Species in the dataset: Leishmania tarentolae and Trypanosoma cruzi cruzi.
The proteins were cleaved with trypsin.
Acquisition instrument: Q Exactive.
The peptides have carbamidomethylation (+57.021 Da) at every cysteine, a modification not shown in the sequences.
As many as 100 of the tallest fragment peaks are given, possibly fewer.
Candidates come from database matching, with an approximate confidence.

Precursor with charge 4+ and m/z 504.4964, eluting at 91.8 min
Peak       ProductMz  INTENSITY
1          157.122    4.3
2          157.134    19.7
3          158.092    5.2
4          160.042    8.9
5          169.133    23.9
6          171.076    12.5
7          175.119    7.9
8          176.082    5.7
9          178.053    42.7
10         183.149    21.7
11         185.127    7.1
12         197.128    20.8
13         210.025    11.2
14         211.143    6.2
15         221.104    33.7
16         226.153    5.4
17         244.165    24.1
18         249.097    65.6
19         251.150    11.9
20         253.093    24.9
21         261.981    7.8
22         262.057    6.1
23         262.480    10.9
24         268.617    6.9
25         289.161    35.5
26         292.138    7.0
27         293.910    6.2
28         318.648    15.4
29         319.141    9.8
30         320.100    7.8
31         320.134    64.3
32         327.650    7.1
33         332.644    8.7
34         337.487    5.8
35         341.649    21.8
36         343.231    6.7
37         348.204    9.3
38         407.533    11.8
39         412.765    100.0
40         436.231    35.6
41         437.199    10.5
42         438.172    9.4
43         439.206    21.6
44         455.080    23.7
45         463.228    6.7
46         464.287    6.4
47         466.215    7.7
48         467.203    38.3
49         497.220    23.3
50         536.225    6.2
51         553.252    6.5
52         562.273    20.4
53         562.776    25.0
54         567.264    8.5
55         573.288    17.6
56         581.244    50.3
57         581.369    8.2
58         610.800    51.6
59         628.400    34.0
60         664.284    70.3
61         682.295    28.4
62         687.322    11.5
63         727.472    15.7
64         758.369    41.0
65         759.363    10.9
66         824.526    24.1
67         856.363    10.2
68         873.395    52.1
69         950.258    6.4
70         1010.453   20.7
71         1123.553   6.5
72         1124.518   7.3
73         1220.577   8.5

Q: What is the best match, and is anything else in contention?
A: [-17.0265]-QHAFNTLPLHDANHFGGR
Est. probability: 0.99

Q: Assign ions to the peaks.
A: 158.09 = y1-NH3 | 175.12 = y1 | 183.15 = LP-CO internal | 211.14 = LP internal | 221.10 = a2 | 249.10 = b2 | 251.15 = LH internal | 253.09 = HD internal | 289.16 = y3 | 292.14 = a3 | 320.13 = b3 | 332.64 = b6-H2O++ | 337.49 = y9+++ | 341.65 = b6++ | 348.20 = PLH internal | 407.53 = y11+++ | 436.23 = y4 | 437.20 = y8++ | 438.17 = HDAN internal | 439.21 = a4 | 463.23 = PLHD internal | 467.20 = b4 | 497.22 = y9-NH3++ | 553.25 = a5 | 562.27 = y10++ | 562.78 = b10-H2O++ | 573.29 = y5 | 581.24 = b5 | 610.80 = y11++ | 664.28 = b6-H2O | 682.30 = b6 | 687.32 = y6 | 758.37 = y7 | 856.36 = y8-NH3 | 873.40 = y8 | 1010.45 = y9 | 1123.55 = y10 | 1220.58 = y11
Likely also present: ALPVVSVVPK/2 at m/z 504.83, with 185.13 = b2 | 244.17 = y2 | 343.23 = y3 | 628.40 = y6 | 727.47 = y7 | 824.53 = y8